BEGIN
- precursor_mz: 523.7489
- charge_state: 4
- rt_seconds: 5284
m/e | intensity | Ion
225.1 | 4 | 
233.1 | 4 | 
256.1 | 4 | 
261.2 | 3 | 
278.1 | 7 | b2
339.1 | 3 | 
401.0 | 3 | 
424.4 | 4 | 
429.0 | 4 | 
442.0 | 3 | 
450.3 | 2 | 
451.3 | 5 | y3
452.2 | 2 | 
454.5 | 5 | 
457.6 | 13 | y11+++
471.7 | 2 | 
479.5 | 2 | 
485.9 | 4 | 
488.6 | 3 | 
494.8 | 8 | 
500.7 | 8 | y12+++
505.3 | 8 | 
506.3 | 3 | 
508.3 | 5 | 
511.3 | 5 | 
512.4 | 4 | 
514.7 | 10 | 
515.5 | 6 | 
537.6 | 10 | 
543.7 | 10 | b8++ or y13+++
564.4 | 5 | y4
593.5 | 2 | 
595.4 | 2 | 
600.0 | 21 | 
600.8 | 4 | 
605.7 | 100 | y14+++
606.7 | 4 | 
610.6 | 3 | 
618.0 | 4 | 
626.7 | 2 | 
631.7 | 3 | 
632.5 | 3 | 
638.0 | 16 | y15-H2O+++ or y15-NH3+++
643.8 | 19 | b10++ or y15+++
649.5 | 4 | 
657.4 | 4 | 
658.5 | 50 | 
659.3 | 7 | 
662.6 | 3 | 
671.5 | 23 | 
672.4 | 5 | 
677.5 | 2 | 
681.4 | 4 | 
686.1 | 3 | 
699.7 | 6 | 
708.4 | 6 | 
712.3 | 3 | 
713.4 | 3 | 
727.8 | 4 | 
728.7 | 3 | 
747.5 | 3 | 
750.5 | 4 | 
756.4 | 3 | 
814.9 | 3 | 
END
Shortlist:
1) YNWEEVHQEAEILEHR(+10) (99%)
Mods: a heavy SILAC label on R16
Elemental formula: C86[13C]6H132N22[15N]4O30
Calculated monoisotopic mass: 2090.9685 Da
Error: -1.0 ppm
Backbone bonds with an ion: 5 of 15
Protein match: Manganese transport regulator (feoA, A0A0H3K6K5)
Residues: 90-105
Observed mass: 2090.966 Da
Order taken from the database: Y1-N2, W3-E4, V6-I12, E14-R16

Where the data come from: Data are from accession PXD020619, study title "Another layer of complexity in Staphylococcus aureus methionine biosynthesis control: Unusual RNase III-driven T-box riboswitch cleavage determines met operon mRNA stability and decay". Derived from Staphylococcus aureus subsp. aureus str. Newman. Proteins were proteolysed with trypsin. The experiment used CID for fragmentation. Expect fragment mass errors of up to 0.5 m/z.